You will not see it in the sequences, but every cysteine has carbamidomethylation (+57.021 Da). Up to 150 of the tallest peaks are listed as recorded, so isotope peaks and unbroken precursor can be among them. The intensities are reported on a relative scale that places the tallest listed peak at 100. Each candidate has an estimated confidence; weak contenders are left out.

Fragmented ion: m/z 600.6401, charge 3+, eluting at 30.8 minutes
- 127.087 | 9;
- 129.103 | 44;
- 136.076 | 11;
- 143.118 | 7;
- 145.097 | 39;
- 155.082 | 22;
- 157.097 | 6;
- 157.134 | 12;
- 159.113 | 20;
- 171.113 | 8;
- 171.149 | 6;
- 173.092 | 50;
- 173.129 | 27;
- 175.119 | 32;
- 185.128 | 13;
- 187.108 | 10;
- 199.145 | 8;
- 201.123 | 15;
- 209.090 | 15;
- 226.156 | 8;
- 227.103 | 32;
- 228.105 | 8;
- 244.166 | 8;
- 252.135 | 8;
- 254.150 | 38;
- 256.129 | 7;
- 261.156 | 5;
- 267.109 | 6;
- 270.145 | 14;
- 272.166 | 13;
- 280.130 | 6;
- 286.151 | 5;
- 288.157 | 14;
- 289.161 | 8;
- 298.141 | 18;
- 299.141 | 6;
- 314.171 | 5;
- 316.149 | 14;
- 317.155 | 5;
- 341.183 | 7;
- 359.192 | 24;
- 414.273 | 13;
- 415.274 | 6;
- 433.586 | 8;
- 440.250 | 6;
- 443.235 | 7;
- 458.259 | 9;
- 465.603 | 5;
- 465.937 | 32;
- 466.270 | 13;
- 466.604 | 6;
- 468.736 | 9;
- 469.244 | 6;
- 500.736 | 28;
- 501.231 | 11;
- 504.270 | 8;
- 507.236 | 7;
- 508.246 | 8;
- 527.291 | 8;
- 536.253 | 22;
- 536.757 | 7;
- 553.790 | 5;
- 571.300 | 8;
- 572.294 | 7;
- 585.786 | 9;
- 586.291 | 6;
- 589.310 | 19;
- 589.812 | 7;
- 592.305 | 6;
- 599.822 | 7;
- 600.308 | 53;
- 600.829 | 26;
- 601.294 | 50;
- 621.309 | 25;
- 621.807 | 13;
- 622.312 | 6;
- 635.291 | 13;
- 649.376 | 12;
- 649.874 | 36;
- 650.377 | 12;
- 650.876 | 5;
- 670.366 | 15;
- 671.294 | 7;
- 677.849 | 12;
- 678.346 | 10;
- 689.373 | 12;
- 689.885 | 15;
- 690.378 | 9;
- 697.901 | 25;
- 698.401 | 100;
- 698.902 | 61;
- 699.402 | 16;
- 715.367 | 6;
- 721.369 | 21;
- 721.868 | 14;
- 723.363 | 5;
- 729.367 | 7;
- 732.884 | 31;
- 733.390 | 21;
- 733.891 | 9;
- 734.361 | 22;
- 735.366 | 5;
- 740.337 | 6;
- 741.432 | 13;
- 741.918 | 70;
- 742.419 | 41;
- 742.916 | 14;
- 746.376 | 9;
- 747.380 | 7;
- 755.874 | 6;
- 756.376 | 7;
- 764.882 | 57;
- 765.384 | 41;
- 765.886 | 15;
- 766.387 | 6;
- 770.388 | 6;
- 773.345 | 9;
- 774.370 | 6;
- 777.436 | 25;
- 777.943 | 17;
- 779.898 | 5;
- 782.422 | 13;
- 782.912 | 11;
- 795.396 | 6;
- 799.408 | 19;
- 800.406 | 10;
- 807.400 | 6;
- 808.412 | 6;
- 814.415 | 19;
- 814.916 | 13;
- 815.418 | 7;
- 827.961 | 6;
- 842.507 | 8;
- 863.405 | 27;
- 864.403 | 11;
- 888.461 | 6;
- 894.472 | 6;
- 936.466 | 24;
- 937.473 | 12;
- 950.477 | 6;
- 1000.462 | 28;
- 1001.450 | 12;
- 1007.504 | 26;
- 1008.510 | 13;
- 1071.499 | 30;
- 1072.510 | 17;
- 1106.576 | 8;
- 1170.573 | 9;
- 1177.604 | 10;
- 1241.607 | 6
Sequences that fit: {"ATVSSIAVAHEVQAM(ox)GGR": "confident"}
Matched intensity: 44%; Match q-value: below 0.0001; Protein match: Methylenetetrahydrofolate reductase (FRAAL3686, Q0RJI3); Location: 72-89; Organism: Frankia alni; Measured neutral mass: 1798.898 Da; Order not shown by the fragments: A1-T2, A14-M15
Ion assignments:
a2 145.10
b2-H2O 155.08
b2 173.09
y1 175.12
a3 244.17
b3-H2O 254.15
internal TVS-H2O 270.15
internal TVS 288.16
b4-H2O 341.18
b4 359.19
y5-CH4SO 443.24
y9-CH4SO++ 468.74
y9++ 500.74
y5 507.24
y10++ 536.25
y10++ isotope 536.76
y11-CH4SO++ 553.79
y11++ 585.79
y11++ isotope 586.29
y12-CH4SO++ 589.31
y12-CH4SO++ isotope 589.81
y12++ 621.31
y12++ isotope 621.81
y12++ 2nd isotope 622.31
y6 635.29
y7-CH4SO 670.37
y13++ 677.85
y13++ isotope 678.35
y14++ 721.37
y14++ isotope 721.87
y15-CH4SO++ 732.88
y15-CH4SO++ isotope 733.39
y15-CH4SO++ 2nd isotope 733.89
y7 734.36
y7 isotope 735.37
y15-H2O++ 755.87
b15++ 756.38
y15++ 764.88
y15++ isotope 765.38
y15++ 2nd isotope 765.89
y15++ 3rd isotope 766.39
y8-CH4SO 799.41
y8-CH4SO isotope 800.41
y16++ 814.42
y16++ isotope 814.92
y16++ 2nd isotope 815.42
y8 863.41
y8 isotope 864.40
y9-CH4SO 936.47
y9-CH4SO isotope 937.47
y9 1000.46
y10-CH4SO 1007.50
y10-CH4SO isotope 1008.51
y10 1071.50
y10 isotope 1072.51
y11-CH4SO 1106.58
y11 1170.57
y12-CH4SO 1177.60
y12 1241.61

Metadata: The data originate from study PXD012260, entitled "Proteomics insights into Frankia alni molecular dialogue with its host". Derived from Frankia alni ACN14a. Experimental condition: strain: ACN14a. The digest was prepared with trypsin. These spectra were measured on Q Exactive.